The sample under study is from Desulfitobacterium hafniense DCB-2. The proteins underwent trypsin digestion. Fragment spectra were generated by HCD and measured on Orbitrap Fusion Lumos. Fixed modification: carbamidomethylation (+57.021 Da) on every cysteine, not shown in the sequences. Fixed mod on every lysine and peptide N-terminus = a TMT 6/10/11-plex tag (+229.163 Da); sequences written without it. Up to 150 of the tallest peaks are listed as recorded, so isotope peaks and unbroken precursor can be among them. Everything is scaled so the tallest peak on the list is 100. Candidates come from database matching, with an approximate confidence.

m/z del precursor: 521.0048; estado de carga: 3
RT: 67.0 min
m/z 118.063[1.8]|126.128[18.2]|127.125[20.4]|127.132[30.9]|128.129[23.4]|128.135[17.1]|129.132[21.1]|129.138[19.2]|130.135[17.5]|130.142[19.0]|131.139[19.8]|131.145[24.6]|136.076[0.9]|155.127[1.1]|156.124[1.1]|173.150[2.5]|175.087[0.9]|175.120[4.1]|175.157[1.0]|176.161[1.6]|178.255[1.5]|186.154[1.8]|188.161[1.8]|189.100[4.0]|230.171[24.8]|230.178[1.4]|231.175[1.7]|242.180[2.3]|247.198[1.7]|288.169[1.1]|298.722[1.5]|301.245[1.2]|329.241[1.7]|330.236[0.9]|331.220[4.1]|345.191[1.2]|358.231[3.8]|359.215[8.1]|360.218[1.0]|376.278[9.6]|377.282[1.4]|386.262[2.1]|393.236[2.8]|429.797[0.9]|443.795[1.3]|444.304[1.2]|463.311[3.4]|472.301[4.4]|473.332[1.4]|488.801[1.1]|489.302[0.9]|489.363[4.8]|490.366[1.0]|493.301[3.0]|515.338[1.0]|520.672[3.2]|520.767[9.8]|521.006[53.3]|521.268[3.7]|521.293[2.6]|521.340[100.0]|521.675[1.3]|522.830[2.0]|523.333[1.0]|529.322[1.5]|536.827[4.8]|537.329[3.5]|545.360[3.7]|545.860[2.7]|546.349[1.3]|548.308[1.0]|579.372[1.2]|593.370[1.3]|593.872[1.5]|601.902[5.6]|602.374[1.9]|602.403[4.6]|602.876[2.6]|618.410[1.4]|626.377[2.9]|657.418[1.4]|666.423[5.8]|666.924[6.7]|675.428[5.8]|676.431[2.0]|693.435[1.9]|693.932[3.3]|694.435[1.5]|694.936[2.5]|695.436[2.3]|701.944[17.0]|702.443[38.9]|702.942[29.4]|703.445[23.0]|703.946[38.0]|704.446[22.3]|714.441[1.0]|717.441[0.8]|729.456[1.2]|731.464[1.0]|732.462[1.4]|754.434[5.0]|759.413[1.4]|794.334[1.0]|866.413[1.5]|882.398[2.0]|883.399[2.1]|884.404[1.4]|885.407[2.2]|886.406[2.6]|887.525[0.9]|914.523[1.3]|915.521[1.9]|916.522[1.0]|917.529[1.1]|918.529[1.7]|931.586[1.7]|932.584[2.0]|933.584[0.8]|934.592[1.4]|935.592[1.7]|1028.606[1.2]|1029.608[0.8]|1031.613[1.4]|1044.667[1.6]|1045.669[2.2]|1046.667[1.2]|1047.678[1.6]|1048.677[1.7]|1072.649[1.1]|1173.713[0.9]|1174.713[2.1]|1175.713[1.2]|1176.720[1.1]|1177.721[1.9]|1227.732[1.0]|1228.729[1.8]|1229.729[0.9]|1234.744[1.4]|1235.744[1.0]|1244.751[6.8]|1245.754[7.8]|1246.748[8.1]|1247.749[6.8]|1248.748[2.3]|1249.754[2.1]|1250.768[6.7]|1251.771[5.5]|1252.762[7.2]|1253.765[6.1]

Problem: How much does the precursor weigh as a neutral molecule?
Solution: Subtract 1.00728 from the m/z and multiply the result by 3: 1559.993 Da.

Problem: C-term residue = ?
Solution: K = lysine.

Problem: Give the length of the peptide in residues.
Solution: Its length is 8 residues.

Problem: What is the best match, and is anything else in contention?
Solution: ELGKGEIK [99%]

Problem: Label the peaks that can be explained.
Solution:
- reporter, 126.128
- reporter, 127.125
- reporter, 127.132
- reporter, 128.129
- reporter, 128.135
- reporter, 129.132
- reporter, 129.138
- reporter, 130.135
- reporter, 130.142
- reporter, 131.139
- reporter, 131.145
- intact tag, 230.171
- intact tag iso1, 231.175
- a1, 331.220
- b1, 359.215
- b1 iso1, 360.218
- y1, 376.278
- y1 iso1, 377.282
- b4++, 443.795
- a2, 444.304
- b2, 472.301
- y2, 489.363
- y2 iso1, 490.366
- parent+++, 521.006
- parent+++ iso1, 521.340
- parent+++ iso2, 521.675
- b3, 529.322
- b6++, 536.827
- b6++ iso1, 537.329
- y6++, 545.360
- y6++ iso1, 545.860
- b7++, 593.370
- b7++ iso1, 593.872
- y7++, 601.902
- y7++ iso1, 602.403
- y3, 618.410
- y4-H2O, 657.418
- y4, 675.428
- y4 iso1, 676.431
- b6, 1072.649

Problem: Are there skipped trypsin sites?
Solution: The sequence shows 1: after K4.

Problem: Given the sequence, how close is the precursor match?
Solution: The calculated m/z equals 521.0025; accordingly, the error equals +4.5 ppm.

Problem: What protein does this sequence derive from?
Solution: dTDP-glucose 4,6-dehydratase (Dhaf_4468, B8FVR9), residues 262 to 269.

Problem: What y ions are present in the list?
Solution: y1, y2, y3, y4, y6 and y7.